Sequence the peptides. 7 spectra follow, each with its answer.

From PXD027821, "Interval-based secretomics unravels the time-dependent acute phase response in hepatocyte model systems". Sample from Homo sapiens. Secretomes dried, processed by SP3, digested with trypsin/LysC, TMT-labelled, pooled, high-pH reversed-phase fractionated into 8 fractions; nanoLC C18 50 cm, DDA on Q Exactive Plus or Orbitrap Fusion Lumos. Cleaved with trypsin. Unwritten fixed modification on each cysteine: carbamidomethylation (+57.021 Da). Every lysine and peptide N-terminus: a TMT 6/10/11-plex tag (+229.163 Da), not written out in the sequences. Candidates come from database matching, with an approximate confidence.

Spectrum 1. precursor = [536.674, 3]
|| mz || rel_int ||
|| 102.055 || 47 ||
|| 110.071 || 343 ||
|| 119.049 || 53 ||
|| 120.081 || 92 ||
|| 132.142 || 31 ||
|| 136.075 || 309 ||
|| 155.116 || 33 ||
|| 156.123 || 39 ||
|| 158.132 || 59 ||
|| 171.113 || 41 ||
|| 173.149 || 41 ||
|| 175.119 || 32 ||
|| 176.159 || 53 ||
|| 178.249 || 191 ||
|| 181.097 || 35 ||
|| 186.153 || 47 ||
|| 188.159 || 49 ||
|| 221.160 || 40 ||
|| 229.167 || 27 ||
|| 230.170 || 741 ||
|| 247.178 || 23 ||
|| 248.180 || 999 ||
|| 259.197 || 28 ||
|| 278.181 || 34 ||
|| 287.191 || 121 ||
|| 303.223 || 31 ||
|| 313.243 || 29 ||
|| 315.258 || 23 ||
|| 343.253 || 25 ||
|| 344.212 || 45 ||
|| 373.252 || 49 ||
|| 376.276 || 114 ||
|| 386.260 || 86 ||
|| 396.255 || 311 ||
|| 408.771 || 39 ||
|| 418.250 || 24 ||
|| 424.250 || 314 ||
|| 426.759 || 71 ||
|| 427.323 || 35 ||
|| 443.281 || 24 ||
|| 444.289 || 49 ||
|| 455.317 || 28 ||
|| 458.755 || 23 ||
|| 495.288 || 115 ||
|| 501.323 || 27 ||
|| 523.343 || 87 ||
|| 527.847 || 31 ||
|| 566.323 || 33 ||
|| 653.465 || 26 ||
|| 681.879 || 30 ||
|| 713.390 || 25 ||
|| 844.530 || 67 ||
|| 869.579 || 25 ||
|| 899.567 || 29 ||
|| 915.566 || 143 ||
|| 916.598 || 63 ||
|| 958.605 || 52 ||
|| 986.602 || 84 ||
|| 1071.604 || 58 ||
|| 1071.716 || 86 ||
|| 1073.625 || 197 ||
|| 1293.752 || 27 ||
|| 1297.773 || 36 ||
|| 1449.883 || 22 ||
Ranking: {"KGEAAAVFK": "fairly confident"}
Interpreted peaks: 102.055 immonium E | 120.081 immonium F | 230.170 intact tag | 376.276 y1 | 523.343 y2 | 844.530 b4 | 915.566 b5 | 958.605 a6 | 986.602 b6

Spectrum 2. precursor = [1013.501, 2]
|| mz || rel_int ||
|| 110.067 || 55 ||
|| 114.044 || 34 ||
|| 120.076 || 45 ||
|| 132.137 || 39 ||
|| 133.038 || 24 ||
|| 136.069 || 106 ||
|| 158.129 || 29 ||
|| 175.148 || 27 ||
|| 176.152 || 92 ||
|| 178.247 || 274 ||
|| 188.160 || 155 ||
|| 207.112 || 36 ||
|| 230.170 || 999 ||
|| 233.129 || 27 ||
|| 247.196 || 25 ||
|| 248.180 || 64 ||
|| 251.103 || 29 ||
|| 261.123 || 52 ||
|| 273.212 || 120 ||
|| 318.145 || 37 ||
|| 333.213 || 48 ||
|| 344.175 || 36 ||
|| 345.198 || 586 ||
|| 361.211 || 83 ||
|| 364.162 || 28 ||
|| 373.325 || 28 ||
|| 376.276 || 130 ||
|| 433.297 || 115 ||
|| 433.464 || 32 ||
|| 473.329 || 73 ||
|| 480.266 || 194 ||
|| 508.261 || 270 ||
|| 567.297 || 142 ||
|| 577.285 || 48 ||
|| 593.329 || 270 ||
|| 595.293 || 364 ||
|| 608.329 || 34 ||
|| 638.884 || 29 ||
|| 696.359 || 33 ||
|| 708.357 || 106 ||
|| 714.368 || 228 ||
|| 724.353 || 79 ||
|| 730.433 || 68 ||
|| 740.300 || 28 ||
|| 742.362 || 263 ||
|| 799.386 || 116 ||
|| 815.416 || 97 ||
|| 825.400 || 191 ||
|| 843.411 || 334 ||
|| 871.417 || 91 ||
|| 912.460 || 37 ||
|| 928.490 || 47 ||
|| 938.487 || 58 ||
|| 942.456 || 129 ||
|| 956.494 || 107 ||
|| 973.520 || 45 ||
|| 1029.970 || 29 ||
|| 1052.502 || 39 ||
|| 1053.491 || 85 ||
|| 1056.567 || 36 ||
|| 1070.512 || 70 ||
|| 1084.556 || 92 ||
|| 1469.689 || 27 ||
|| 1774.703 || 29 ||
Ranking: {"DYSFTIQAYDCGK": "confident"}
Interpreted peaks: 230.170 intact tag | 251.103 int. YS | 345.198 b1 | 376.276 y1 | 433.297 y2 | 480.266 a2 | 508.261 b2 | 567.297 a3 | 577.285 b3-H2O | 593.329 y3 | 595.293 b3 | 708.357 y4 | 714.368 a4 | 724.353 b4-H2O | 742.362 b4 | 815.416 a5 | 825.400 b5-H2O | 843.411 b5 | 871.417 y5 | 938.487 b6-H2O | 942.456 y6 | 956.494 b6 | 1052.502 y7-H2O | 1053.491 y7-NH3 | 1070.512 y7 | 1084.556 b7

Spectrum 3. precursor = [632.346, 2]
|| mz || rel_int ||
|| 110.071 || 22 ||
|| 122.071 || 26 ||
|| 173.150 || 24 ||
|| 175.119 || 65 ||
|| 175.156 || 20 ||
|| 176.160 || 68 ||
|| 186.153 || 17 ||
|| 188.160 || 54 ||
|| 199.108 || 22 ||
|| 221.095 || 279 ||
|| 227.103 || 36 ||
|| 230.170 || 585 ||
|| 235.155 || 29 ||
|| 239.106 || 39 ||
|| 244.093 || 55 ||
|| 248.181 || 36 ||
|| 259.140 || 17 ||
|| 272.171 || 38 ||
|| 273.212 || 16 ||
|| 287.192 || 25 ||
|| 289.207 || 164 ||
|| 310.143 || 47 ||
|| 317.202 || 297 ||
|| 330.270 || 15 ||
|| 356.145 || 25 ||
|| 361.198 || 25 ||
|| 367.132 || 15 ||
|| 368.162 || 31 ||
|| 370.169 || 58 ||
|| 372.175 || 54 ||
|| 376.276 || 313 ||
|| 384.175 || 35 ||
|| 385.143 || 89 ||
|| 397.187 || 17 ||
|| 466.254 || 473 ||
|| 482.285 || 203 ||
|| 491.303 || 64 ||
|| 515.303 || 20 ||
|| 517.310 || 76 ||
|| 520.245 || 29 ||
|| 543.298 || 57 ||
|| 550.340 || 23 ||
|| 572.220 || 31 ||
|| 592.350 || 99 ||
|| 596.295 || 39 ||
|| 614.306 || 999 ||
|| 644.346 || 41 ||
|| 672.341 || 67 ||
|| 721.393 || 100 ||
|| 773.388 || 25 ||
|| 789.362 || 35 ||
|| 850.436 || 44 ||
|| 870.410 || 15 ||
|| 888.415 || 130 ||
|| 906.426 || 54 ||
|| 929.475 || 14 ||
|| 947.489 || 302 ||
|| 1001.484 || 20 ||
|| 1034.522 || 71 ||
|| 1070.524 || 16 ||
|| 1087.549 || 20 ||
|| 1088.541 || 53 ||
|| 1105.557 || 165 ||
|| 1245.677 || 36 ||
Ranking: {"SPEETDK": "confident"}
Interpreted peaks: 230.170 intact tag | 289.207 a1 | 317.202 b1 | 356.145 int. PEE | 361.198 y4²⁺ | 376.276 y1 | 491.303 y2 | 515.303 a3 | 543.298 b3 | 572.220 int. PEETD | 592.350 y3 | 644.346 a4 | 672.341 b4 | 721.393 y4 | 773.388 b5 | 850.436 y5 | 870.410 b6-H2O | 888.415 b6 | 929.475 y6-H2O | 947.489 y6

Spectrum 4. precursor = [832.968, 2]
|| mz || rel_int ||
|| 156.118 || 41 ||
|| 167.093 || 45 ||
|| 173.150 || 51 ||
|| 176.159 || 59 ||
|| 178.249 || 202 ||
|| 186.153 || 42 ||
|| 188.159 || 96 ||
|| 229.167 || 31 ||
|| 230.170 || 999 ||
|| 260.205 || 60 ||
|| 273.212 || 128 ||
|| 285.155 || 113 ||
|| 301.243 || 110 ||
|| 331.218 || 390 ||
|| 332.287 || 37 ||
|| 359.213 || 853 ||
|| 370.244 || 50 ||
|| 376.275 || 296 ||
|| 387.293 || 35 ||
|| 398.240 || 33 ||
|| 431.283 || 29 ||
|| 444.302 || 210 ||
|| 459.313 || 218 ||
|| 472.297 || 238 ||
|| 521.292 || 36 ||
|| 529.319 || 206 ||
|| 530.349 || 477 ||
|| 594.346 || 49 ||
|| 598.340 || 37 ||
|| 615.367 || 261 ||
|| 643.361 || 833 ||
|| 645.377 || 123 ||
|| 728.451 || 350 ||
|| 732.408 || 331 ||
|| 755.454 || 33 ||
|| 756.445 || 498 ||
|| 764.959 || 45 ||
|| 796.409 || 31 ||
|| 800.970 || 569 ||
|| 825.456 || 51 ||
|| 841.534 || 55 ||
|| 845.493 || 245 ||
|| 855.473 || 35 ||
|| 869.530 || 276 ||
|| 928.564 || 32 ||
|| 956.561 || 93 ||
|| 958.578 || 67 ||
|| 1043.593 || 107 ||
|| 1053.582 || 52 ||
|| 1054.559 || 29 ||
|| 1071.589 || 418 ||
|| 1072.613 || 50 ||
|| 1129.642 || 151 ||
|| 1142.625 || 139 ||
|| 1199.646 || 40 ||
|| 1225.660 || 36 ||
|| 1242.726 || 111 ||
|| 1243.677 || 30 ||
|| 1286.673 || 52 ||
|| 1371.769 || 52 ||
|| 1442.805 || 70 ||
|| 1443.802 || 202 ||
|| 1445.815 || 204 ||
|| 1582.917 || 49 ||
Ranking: {"EIGNIISDAM[Oxidation]K": "confident"}
Interpreted peaks: 230.170 intact tag | 285.155 int. IGN | 331.218 a1 | 359.213 b1 | 376.275 y1 | 398.240 int. IGNI | 444.302 a2 | 459.313 y2-CH4SO | 472.297 b2 | 529.319 b3 | 530.349 y3-CH4SO | 594.346 y3 | 615.367 a4 | 643.361 b4 | 645.377 y4-CH4SO | 728.451 a5 | 732.408 y5-CH4SO | 756.445 b5 | 796.409 y5 | 800.970 parent-CH4SO²⁺ | 841.534 a6 | 845.493 y6-CH4SO | 869.530 b6 | 928.564 a7 | 956.561 b7 | 958.578 y7-CH4SO | 1043.593 a8 | 1053.582 b8-H2O | 1054.559 b8-NH3 | 1071.589 b8 | 1072.613 y8-CH4SO | 1129.642 y9-CH4SO | 1142.625 b9 | 1225.660 b10-CH4SO | 1242.726 y10-CH4SO

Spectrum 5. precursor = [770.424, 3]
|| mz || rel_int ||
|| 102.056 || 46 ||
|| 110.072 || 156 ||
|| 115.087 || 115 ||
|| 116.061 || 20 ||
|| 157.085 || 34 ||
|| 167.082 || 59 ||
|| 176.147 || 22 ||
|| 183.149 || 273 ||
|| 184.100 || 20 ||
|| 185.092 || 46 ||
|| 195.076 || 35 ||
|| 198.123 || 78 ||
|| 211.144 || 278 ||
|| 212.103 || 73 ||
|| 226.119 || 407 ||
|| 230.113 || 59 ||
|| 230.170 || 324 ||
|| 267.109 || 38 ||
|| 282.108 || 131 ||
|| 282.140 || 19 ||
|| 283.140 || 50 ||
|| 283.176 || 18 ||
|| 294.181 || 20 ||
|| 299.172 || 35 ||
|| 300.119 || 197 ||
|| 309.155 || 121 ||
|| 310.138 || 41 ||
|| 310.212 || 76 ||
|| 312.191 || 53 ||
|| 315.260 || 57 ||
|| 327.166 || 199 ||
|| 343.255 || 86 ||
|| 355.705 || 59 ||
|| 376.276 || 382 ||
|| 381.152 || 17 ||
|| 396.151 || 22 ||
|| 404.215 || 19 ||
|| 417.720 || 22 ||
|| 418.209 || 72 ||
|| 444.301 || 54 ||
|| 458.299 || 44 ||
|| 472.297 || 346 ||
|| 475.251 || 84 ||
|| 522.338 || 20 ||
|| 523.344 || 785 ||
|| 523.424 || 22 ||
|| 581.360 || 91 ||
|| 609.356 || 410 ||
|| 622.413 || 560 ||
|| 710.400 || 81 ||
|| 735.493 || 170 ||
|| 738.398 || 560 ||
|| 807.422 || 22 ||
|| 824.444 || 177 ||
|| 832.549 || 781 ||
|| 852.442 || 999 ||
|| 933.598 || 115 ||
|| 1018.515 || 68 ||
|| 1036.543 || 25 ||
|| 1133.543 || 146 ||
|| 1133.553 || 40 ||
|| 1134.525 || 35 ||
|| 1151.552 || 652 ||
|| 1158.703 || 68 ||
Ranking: {"LEHENPSDPQTPLVFK": "confident"}
Interpreted peaks: 102.056 immonium E | 110.072 immonium H | 167.082 int. PS-H2O | 183.149 int. PL-CO | 185.092 int. PS | 198.123 int. PQ-CO | 211.144 int. PL | 212.103 int. NP | 226.119 int. PQ | 230.113 int. QT | 230.170 intact tag | 267.109 int. EH | 282.108 int. PSD-H2O | 294.181 int. TPL-H2O | 300.119 int. PSD | 309.155 int. PQT-H2O | 310.212 int. PLV | 312.191 int. TPL | 315.260 a1 | 327.166 int. PQT | 343.255 b1 | 376.276 y1 | 381.152 int. HEN | 396.151 int. EHE | 417.720 b5-H2O²⁺ | 418.209 b5-NH3²⁺ | 444.301 a2 | 458.299 y6-H2O²⁺ | 472.297 b2 | 475.251 b6²⁺ | 523.344 y2 | 581.360 a3 | 609.356 b3 | 622.413 y3 | 710.400 a4 | 735.493 y4 | 738.398 b4 | 824.444 a5 | 832.549 y5 | 852.442 b5 | 933.598 y6 | 1018.515 b7-H2O | 1133.543 b8-H2O | 1134.525 b8-NH3 | 1151.552 b8 | 1158.703 y8

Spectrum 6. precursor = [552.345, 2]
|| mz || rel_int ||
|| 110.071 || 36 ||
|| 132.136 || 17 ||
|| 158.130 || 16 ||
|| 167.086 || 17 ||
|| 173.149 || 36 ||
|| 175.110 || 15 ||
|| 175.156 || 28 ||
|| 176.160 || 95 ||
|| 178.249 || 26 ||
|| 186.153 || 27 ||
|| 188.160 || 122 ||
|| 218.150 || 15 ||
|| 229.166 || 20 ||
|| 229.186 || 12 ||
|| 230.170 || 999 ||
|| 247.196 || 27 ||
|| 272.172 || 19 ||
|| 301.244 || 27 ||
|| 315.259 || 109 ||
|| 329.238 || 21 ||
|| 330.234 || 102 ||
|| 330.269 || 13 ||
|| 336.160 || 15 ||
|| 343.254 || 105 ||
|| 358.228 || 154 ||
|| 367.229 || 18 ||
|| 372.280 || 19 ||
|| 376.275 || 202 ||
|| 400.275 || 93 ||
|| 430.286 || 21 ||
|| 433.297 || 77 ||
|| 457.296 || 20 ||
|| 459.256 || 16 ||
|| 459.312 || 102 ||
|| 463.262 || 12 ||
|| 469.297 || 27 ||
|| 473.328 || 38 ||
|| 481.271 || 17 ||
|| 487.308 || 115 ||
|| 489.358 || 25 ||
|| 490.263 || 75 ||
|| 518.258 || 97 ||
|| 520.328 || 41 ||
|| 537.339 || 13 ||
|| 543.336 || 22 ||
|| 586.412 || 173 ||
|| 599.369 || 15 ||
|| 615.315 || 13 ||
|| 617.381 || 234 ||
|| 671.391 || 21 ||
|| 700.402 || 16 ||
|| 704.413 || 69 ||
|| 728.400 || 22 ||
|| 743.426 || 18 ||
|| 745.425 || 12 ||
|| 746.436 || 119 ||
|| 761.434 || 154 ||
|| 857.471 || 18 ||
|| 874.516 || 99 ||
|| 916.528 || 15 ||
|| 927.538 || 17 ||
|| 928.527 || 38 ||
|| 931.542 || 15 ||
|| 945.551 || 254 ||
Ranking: {"LGSPSGK": "confident"}
Interpreted peaks: 230.170 intact tag | 315.259 a1 | 343.254 b1 | 372.280 a2 | 376.275 y1 | 400.275 b2 | 433.297 y2 | 459.312 a3 | 469.297 b3-H2O | 487.308 b3 | 520.328 y3 | 543.336 parent-H2O²⁺ | 599.369 y4-H2O | 617.381 y4 | 671.391 b5 | 704.413 y5 | 743.426 y6-H2O | 761.434 y6

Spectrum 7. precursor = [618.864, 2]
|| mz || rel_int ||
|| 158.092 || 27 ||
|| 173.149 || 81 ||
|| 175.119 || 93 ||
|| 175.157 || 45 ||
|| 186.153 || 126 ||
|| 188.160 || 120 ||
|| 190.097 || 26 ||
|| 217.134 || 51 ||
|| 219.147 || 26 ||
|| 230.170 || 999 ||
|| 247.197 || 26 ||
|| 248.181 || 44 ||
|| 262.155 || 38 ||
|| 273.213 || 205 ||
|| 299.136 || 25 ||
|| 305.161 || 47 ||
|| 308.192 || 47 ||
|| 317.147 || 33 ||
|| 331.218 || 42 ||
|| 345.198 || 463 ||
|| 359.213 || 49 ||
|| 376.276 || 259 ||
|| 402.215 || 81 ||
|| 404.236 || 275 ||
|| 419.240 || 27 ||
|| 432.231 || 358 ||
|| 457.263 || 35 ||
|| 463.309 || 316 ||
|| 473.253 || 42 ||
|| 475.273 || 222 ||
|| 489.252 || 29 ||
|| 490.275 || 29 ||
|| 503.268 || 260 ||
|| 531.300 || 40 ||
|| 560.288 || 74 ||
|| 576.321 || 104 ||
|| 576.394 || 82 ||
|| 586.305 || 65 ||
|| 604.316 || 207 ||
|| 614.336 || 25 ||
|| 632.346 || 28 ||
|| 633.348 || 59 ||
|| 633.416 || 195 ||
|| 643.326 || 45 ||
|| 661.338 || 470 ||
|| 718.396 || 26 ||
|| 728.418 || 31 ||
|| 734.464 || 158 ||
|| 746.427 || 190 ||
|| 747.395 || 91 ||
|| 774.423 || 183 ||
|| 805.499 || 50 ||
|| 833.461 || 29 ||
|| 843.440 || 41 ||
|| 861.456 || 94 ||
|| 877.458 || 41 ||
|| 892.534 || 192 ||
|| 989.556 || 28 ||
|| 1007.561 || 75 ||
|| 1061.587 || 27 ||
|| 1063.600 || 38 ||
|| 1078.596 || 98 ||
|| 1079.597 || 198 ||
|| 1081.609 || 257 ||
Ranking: {"DSATGLSK": "confident"}
Interpreted peaks: 230.170 intact tag | 317.147 int. SATG | 345.198 b1 | 376.276 y1 | 404.236 a2 | 432.231 b2 | 463.309 y2 | 475.273 a3 | 503.268 b3 | 576.321 a4 | 576.394 y3 | 586.305 b4-H2O | 604.316 b4 | 633.416 y4 | 643.326 b5-H2O | 661.338 b5 | 734.464 y5 | 746.427 a6 | 774.423 b6 | 805.499 y6 | 833.461 a7 | 843.440 b7-H2O | 861.456 b7 | 892.534 y7